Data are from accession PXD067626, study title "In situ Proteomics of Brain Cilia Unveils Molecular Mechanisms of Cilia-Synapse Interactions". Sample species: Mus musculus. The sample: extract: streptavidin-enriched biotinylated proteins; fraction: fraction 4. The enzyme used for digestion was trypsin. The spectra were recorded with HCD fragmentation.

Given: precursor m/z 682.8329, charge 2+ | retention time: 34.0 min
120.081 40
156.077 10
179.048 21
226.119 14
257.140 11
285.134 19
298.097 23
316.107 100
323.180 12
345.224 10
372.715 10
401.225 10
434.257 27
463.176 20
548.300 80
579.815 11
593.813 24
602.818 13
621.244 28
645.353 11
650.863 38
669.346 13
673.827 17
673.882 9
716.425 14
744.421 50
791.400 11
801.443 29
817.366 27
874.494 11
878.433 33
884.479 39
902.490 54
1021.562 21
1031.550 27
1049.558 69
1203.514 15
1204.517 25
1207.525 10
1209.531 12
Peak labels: 120.081: immonium F, 179.048: y1+, 257.140: int FH-CO, 285.134: int FH, 298.097: y2-H2O+, 316.107: y2+, 434.257: b1+, 463.176: y3+, 548.300: b2+, 593.813: b8++, 621.244: y5+, 645.353: b3+, 673.827: precursor-H2O++, 716.425: a4+, 744.421: b4+, 801.443: b5+, 817.366: y7+, 874.494: a6+, 884.479: b6-H2O+, 902.490: b6+, 1021.562: a7+, 1031.550: b7-H2O+, 1049.558: b7+
First choice: [TMTpro]-ENPVGTFHC[Carbamidomethyl] (0.99)
Formula: C53[13C]7H90N14[15N]2O18S
Calculated mass: 1363.6515 Da
Precursor mass error: -0.2 ppm
Intensity explained: 75%
Bonds covered: 8 of 8
Protein match: Tyrosine-protein phosphatase non-receptor type 9 (Ptpn9, O35239)
Protein positions: 313-321
Measured neutral mass: 1363.651 Da
Termini: one end was not made by the enzyme
Order taken from the database: none